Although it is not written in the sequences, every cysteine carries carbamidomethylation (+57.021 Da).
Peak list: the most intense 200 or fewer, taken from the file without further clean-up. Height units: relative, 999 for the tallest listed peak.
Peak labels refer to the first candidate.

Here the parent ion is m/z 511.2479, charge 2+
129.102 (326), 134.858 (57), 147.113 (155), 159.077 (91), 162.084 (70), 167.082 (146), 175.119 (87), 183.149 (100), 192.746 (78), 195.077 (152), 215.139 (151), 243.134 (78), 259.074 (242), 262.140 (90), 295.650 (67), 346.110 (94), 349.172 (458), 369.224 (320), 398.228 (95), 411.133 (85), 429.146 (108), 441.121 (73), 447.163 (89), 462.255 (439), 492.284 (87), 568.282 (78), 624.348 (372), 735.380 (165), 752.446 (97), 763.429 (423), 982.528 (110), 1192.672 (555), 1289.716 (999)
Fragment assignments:
147.113  y(1) +K
262.140  y(2) +D
349.172  y(3) +S
462.255  y(4) +L
763.429  y(7) +STI
259.074  b(2) +[-17.0265]-QM[+15.9949]
346.110  b(3) +S
447.163  b(4) +T
129.102  y(1)-18
195.077  b(2)-64
429.146  b(4)-18
Proposed sequence: [-17.0265]-QM[+15.9949]STILSDK (0.99)
Modified residues: cyclisation to pyroglutamate on the N-terminus and oxidation on M2 | Precursor mass error: +1.5 ppm | Protein match: BRISC complex subunit FAM175B-like (LOC113497959, A0A7E5VZ35) | Taxon: Trichoplusia ni

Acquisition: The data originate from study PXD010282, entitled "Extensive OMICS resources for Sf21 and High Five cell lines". The study's record names Spodoptera frugiperda and Trichoplusia ni. Recorded for this sample: strain: High Five; material: cells; extract: tryptic peptides, high pH reversed-phase prefractionated; method: MaxQuant Andromeda peak list, HCD FTMS. Digest: trypsin. Charge deconvolution was applied to those fragments whose charge was readable.